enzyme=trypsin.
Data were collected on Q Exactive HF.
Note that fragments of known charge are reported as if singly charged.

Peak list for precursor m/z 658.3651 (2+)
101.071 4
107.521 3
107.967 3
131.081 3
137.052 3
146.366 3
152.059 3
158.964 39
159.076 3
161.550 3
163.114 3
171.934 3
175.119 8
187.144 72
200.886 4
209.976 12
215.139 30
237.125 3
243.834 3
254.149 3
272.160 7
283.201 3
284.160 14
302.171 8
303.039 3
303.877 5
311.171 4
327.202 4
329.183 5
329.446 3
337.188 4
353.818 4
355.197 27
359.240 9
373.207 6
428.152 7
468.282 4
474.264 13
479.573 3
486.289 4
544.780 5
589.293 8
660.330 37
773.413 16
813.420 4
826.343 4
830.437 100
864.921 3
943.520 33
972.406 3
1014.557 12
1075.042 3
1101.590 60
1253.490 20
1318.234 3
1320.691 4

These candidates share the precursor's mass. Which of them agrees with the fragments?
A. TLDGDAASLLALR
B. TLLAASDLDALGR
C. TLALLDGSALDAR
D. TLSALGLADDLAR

Option D. A count of matched b and y ions gives 4 for A, 3 for B, 4 for C and 14 for D.

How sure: very strong, 99%
Matched peaks: 131.081 (int(SA-CO)), 159.076 (int(SA)), 175.119 (y1), 187.144 (a2), 215.139 (b2), 254.149 (int(LSA-H2O)), 272.160 (int(LSA)), 284.160 (b3-H2O), 302.171 (b3), 329.183 (int(SALG)), 355.197 (b4-H2O), 359.240 (y3), 373.207 (b4), 468.282 (b5-H2O), 474.264 (y4), 486.289 (b5), 589.293 (y5), 660.330 (y6), 773.413 (y7), 830.437 (y8), 943.520 (y9), 1014.557 (y10), 1101.590 (y11)